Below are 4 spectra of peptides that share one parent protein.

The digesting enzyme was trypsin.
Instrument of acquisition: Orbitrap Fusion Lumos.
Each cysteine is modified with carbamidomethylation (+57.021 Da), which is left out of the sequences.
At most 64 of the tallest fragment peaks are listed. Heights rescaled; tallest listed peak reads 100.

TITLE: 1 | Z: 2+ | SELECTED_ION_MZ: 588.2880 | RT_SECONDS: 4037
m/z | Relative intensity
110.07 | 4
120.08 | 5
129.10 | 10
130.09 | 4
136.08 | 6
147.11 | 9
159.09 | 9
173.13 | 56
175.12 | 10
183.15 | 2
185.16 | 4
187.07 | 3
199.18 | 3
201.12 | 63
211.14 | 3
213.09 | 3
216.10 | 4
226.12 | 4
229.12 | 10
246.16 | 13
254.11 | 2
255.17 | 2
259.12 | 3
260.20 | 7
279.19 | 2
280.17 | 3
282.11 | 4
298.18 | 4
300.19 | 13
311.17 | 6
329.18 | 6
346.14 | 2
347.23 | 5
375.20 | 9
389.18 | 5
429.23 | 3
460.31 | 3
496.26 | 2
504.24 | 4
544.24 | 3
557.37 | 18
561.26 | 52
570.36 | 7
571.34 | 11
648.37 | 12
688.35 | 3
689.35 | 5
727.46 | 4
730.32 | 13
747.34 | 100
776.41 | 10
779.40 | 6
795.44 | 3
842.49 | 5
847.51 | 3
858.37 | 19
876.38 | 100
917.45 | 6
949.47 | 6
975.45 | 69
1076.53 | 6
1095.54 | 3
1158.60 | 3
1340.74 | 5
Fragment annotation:
| m/z | ion |
|---|---|
| 175.12 | y1 +R |
| 246.16 | y2 +A |
| 375.20 | y3 +E |
| 504.24 | y4 +E |
| 561.26 | y5 +G |
| 747.34 | y6 +W |
| 876.38 | y7 +E |
| 975.45 | y8 +V |
| 201.12 | b2 +SL |
| 300.19 | b3 +V |
| 429.23 | b4 +E |
| 544.24 | y5-NH3 |
| 730.32 | y6-NH3 |
| 858.37 | y7-H2O |
| 173.13 | a2 |
| 187.07 | internal GE |
| 229.12 | internal VE |
| 159.09 | Imm-W |
Proposed peptides:
* SLVEWGEEAR, probability 99%
Likely co-fragmented peptide: TKEHITNVDGIPLSLK/3 at m/z 589.00, with y1 147.11, y2 260.20, y3 347.23, y4 460.31, y5 557.37, y8 842.49, b10 1095.54

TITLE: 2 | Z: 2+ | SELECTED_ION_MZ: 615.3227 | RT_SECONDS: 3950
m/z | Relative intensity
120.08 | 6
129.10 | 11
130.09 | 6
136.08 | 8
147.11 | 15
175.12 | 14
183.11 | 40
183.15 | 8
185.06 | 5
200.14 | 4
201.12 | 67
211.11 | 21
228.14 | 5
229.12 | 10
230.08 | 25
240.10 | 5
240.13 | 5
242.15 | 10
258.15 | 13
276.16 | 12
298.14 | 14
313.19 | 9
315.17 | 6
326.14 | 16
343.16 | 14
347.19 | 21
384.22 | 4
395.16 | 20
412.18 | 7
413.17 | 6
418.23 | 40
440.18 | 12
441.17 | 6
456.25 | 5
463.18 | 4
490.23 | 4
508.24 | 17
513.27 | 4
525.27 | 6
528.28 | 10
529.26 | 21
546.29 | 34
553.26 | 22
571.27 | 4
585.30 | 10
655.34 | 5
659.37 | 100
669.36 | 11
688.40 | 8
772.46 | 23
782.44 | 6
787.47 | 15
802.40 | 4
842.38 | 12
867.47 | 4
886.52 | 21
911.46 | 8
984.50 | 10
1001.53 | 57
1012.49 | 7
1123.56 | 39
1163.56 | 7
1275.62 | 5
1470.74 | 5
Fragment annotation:
| m/z | ion |
|---|---|
| 147.11 | y1 +K |
| 276.16 | y2 +E |
| 347.19 | y3 +A |
| 418.23 | y4 +A |
| 546.29 | y5 +Q |
| 659.37 | y6 +L |
| 772.46 | y7 +I |
| 1001.53 | y9 +DN |
| 229.12 | b2 +EV |
| 571.27 | b5 +DNI |
| 129.10 | y1-H2O |
| 130.09 | y1-NH3 |
| 258.15 | y2-H2O |
| 528.28 | y5-H2O |
| 529.26 | y5-NH3 |
| 984.50 | y9-NH3 |
| 211.11 | b2-H2O |
| 326.14 | b3-H2O |
| 440.18 | b4-H2O |
| 441.17 | b4-NH3 |
| 553.26 | b5-H2O |
| 201.12 | a2 |
| 200.14 | internal NI-CO |
| 228.14 | internal NI |
| 230.08 | internal DN |
| 242.15 | internal LQ |
| 313.19 | internal LQA |
| 343.16 | internal DNI |
| 384.22 | internal LQAA |
| 456.25 | internal DNIL |
Proposed peptides:
* EVDNILQAAEK, probability 99%

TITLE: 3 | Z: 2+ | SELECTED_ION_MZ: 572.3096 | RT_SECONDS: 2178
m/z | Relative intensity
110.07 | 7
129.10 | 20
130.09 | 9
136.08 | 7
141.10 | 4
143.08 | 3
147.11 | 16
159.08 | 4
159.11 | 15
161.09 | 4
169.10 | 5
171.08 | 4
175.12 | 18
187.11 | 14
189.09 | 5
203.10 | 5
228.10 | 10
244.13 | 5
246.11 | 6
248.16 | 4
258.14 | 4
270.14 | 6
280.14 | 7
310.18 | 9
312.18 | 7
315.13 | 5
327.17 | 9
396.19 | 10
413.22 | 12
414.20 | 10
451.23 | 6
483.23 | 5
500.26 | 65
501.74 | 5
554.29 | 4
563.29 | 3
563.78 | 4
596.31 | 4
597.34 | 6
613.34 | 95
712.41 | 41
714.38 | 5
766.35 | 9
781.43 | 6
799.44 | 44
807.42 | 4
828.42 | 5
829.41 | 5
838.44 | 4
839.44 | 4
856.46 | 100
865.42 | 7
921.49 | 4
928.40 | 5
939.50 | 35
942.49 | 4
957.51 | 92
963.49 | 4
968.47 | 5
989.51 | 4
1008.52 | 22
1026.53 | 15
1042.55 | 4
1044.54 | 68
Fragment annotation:
| m/z | ion |
|---|---|
| 175.12 | y1 +R |
| 312.18 | y2 +H |
| 413.22 | y3 +T |
| 500.26 | y4 +S |
| 613.34 | y5 +L |
| 712.41 | y6 +V |
| 799.44 | y7 +S |
| 856.46 | y8 +G |
| 957.51 | y9 +T |
| 1044.54 | y10 +S |
| 187.11 | b2 +VS |
| 483.23 | y4-NH3 |
| 596.31 | y5-NH3 |
| 781.43 | y7-H2O |
| 838.44 | y8-H2O |
| 839.44 | y8-NH3 |
| 939.50 | y9-H2O |
| 1026.53 | y10-H2O |
| 169.10 | b2-H2O |
| 270.14 | b3-H2O |
| 327.17 | b4-H2O |
| 414.20 | b5-H2O |
| 159.11 | a2 |
| 159.08 | internal TG |
| 161.09 | internal ST-CO |
| 171.08 | internal ST-H2O |
| 189.09 | internal ST |
| 228.10 | internal STG-H2O |
| 244.13 | internal GSV |
| 246.11 | internal STG |
| 110.07 | Imm-H |
Proposed peptides:
* VSTGSVLSTHR, probability 99%

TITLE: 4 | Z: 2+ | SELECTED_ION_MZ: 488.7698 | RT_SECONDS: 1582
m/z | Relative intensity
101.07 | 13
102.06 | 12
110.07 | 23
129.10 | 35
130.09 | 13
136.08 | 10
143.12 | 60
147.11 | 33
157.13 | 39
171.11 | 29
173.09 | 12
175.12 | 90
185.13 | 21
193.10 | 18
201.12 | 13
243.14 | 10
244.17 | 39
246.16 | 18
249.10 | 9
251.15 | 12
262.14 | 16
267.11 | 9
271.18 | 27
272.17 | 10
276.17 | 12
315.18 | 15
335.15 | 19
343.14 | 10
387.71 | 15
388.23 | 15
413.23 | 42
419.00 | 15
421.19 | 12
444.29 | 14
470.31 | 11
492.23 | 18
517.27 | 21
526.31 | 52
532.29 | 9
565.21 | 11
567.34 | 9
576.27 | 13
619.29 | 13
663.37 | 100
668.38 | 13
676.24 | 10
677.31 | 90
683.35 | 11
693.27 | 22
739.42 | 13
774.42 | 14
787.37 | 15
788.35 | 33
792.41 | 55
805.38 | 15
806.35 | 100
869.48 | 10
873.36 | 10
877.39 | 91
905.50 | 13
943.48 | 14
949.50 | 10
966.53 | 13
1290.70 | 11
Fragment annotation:
| m/z | ion |
|---|---|
| 175.12 | y1 +R |
| 276.17 | y2 +T |
| 413.23 | y3 +H |
| 526.31 | y4 +L |
| 663.37 | y5 +H |
| 792.41 | y6 +E |
| 905.50 | y7 +L |
| 185.13 | b2 +AL |
| 387.71 | y6-H2O^2+ |
| 157.13 | a2 |
| 102.06 | Imm-E |
| 110.07 | Imm-H |
Proposed peptides:
* ALEHLHTR, probability 99%
Likely co-fragmented peptide: VAECENVR/2 at m/z 488.73, with b2 171.11, y3 388.23, y4 517.27, y5 677.31, y6 806.35, y7 877.39

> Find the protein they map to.
Coiled-coil domain-containing protein 39 (g.26357, A0A1B6ELZ2, Cuerna arida).

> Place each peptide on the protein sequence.
SLVEWGEEAR (137-146), EVDNILQAAEK (379-389), ALEHLHTR (630-637), VSTGSVLSTHR (880-890).

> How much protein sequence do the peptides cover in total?
40 of its 943 residues (4%).